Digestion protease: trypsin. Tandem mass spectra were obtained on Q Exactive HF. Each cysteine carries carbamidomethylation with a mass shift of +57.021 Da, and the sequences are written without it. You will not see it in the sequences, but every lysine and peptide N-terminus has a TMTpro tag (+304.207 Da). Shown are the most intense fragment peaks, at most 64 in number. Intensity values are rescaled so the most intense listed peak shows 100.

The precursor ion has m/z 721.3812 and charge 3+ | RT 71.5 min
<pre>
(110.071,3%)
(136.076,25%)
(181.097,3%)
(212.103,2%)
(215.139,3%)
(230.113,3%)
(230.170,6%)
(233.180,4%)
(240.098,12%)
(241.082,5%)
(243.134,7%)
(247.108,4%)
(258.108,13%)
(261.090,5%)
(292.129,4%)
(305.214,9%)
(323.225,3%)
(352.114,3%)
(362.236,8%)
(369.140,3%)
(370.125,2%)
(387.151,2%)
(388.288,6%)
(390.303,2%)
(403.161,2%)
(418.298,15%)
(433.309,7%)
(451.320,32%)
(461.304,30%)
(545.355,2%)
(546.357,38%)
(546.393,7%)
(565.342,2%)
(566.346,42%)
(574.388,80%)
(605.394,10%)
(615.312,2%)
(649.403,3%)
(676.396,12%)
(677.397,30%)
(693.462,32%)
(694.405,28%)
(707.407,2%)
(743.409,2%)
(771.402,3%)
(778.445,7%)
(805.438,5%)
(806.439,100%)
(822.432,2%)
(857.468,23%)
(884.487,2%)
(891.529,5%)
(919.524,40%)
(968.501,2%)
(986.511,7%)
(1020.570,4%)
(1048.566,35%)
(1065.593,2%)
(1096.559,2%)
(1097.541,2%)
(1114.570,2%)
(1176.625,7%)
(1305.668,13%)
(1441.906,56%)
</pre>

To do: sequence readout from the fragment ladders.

Precursor m/z = 721.3812, charge = 3+, neutral mass = 2161.122 Da.

y series, read from the C-terminus, beginning at water plus a proton (19.018):
y1 451.320: +432.302 = K(+304.21)
y2 566.346: +115.026 = D
y3 694.405: +128.059 = Q
y4 857.468: +163.063 = Y
y5 986.511: +129.043 = E
y6 1114.570: +128.059 = Q
How far from the last y ion to MH+? 1047.56 = a gap (residues unknown)

b ions in order from the N-terminus, measured from a proton (1.007):
b1 418.298: +417.291 = L/I with the terminal +304.21
b2 546.357: +128.059 = Q
b3 677.397: +131.040 = M
b4 806.439: +129.042 = E
b5 919.524: +113.085 = L/I
b6 1048.566: +129.042 = E
b7 1176.625: +128.059 = Q
b8 1305.668: +129.043 = E

The peptide that matches is LQMELEQEYQDK, with a calculated mass of 2161.122 Da. Caveat: nothing in these steps tells L from I.

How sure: 99%
Matched peaks: y1 451.320 | y2 566.346 | y3 694.405 | y4 857.468 | y5 986.511 | y6 1114.570 | b1 418.298 | b2 546.357 | b3 677.397 | b4 806.439 | b5 919.524 | b6 1048.566 | b7 1176.625 | b8 1305.668 | y1-H2O 433.309 | y3-H2O 676.396 | y5-H2O 968.501 | y6-H2O 1096.559 | y6-NH3 1097.541 | a1 390.303 | a3 649.403 | a4 778.445 | a5 891.529 | a6 1020.570 | int. EL-CO 215.139 | int. EQ-CO 230.113 | int. EQ-H2O 240.098 | int. EL 243.134 | int. EQ 258.108 | int. ME 261.090 | int. YQ 292.129 | int. EQE-H2O 369.140 | int. EQE 387.151 | immonium Y 136.076 | cleaved tag 305.214